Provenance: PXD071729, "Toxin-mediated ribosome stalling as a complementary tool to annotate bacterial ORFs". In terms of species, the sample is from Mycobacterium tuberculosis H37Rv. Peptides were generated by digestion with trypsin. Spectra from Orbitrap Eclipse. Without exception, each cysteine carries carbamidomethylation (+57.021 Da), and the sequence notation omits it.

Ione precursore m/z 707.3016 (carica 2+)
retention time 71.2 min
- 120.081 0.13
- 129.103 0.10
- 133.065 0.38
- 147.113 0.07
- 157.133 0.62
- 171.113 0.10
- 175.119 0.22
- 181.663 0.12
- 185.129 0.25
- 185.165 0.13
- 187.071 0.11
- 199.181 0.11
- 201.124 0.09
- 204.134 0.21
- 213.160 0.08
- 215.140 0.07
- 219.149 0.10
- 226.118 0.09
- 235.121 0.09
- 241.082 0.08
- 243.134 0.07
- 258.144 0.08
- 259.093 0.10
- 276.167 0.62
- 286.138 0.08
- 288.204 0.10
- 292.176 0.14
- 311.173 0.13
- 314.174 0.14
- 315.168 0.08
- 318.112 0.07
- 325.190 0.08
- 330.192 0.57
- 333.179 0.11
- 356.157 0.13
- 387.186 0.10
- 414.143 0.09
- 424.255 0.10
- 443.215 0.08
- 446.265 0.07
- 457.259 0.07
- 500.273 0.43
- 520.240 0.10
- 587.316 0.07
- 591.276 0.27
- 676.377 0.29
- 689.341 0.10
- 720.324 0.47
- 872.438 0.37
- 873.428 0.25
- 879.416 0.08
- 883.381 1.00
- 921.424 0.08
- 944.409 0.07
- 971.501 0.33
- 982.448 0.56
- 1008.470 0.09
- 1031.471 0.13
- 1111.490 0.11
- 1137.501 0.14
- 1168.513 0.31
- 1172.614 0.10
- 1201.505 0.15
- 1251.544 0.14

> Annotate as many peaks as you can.
y1+ (175.119), y2+ (276.167), internal GEV (286.138), internal MGE (318.112), b5-H2O+ (414.143), y4+ (520.240), y5+ (591.276), y6+ (720.324), y7+ (883.381), y8+ (982.448), y9+ (1111.490), y10+ (1168.513)

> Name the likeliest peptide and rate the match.
GGMGEVYEAEDTR
Certainty: 99%

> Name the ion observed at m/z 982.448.
m/z 982.448 represents y8+, namely the last 8 residues (VYEAEDTR), charge 1+.